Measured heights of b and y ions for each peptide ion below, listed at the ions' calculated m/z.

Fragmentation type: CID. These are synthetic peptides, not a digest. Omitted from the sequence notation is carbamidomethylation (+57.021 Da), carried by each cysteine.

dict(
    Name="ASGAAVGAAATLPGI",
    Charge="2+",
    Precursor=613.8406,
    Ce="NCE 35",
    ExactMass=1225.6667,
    mz=[1095.579,941.505,940.546,869.509,828.421,770.441,727.373,713.419,656.336,642.382,585.299,571.345,514.262,500.308,457.241,399.260,358.172,287.135,286.176],
    intensity=[4,100,5,7,15,25,19,3,29,28,34,32,4,16,16,16,4,12,93],
    annotation=["b14","b12","y11","y10","b11","y9","b10","y8","b9","y7","b8","y6","b7","y5","b6","y4","b5","b4","y3"]
)

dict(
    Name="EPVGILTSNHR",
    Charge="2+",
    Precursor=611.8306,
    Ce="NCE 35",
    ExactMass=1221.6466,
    mz=[1048.542,996.559,911.483,897.490,840.469,727.385,710.408,614.300,547.309,513.253,498.783,496.277,449.249,426.221,420.738,383.193,364.196,326.171,312.178,307.654,175.119],
    intensity=[4,3,2,19,7,100,8,3,27,23,19,12,17,8,3,2,2,1,6,4,2],
    annotation=["b10","y9","b9","y8","y7","y6","b7","y5","y10²⁺","y4","y9²⁺","b5","y8²⁺","y3","y7²⁺","b4","y6²⁺","b3","y2","y5²⁺","y1"]
)

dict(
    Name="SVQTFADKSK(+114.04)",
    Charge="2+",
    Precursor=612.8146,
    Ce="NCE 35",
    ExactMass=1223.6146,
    mz=[1038.521,964.473,910.463,877.441,809.415,749.346,662.347,634.320,591.310,569.299,563.282,519.764,482.740,476.283,416.214,405.211,348.188,315.166,261.156,187.108],
    intensity=[7,17,48,7,47,9,100,8,39,2,14,40,2,22,13,1,19,12,15,4],
    annotation=["y8","b9","y7","b8","y6","b7","y5","b6","y4","y9²⁺","b5","y8²⁺","b9²⁺","y3","b4","y6²⁺","y2","b3","y1","b2"]
)

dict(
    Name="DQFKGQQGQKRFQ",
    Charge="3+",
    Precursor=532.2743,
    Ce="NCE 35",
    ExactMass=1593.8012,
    mz=[763.421,724.873,706.399,704.336,676.365,651.339,602.831,578.341,538.783,510.273,509.241,450.246,446.243,445.212,391.161,382.214,244.093],
    intensity=[10,10,5,3,100,5,49,13,33,3,5,13,5,10,8,8,26],
    annotation=["y6","b12²⁺","y5","b6","y11²⁺","b11²⁺","y10²⁺","y4","y9²⁺","y8²⁺","b9²⁺","y3","y7²⁺","b8²⁺","b3","y6²⁺","b2"]
)

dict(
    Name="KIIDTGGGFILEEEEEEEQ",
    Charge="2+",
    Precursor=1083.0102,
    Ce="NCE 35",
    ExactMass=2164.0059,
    mz=[1923.834,1889.901,1810.750,1760.859,1695.723,1631.816,1594.676,1537.654,1502.774,1480.633,1423.611,1373.731,1276.543,1244.688,1163.459,1115.646,1050.375,1009.976,1002.562,945.454,921.332,889.478,880.933,816.412,792.289,751.891,742.409,687.369,685.388,663.247,628.366,571.345,558.327,534.204,501.785,470.297,405.162,355.270],
    intensity=[5,26,14,23,10,26,12,6,32,5,4,30,20,65,40,67,41,86,100,24,25,40,13,5,11,2,9,1,7,8,14,8,1,4,1,8,3,7],
    annotation=["y17","b17","y16","b16","y15","b15","y14","y13","b14","y12","y11","b13","y10","b12","y9","b11","y8","b18²⁺","b10","b17²⁺","y7","b9","b16²⁺","b15²⁺","y6","b14²⁺","b8","b13²⁺","b7","y5","b6","b5","b11²⁺","y4","b10²⁺","b4","y3","b3"]
)